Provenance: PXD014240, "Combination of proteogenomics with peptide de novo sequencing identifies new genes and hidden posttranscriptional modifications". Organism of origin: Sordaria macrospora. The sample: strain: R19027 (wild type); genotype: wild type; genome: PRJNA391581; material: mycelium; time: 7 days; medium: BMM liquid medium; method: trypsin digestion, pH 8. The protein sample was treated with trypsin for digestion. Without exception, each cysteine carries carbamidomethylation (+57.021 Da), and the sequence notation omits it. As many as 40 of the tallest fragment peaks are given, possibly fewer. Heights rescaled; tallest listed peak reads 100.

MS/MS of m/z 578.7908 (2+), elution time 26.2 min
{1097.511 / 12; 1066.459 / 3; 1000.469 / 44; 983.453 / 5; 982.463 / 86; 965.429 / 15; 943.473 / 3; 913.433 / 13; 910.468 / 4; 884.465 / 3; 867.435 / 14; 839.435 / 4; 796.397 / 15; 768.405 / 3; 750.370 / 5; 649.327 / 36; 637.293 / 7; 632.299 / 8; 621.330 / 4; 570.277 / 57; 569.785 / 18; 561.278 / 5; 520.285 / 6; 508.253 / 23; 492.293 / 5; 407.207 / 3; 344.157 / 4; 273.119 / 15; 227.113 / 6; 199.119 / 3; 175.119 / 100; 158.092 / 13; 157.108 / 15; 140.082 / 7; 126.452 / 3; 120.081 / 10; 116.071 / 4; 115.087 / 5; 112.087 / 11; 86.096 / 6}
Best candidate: RSYIEFADR
ID confidence: firm, 99%
Elemental formula: C51H77N15O16
Monoisotopic mass: 1155.5673 Da
Cleavages seen: 8 of 8
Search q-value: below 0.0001
Source protein: Rhodanese domain-containing protein (SMACR_02292, A0A8S8ZIZ9)
Position in protein: 59-67
Protein's organism: Sordaria macrospora
Precursor neutral mass: 1155.567 Da
Order not fixed by the main ion series: none
Matched peaks: 86.096 [L/I immonium] | 112.087 [R-NH3 immonium] | 120.081 [F immonium] | 157.108 [y1-H2O] | 158.092 [y1-NH3] | 175.119 [y1] | 227.113 [b2-NH3] | 273.119 [y2-NH3] | 344.157 [y3-NH3] | 407.207 [b3] | 492.293 [a4] | 508.253 [y4] | 520.285 [b4] | 569.785 [p-H2O++] | 570.277 [p-NH3++] | 621.330 [a5] | 632.299 [b5-NH3] | 637.293 [y5] | 649.327 [b5] | 750.370 [y6] | 768.405 [a6] | 796.397 [b6] | 839.435 [a7] | 867.435 [b7] | 913.433 [y7] | 965.429 [b8-NH3] | 982.463 [b8] | 983.453 [y8-NH3] | 1000.469 [y8]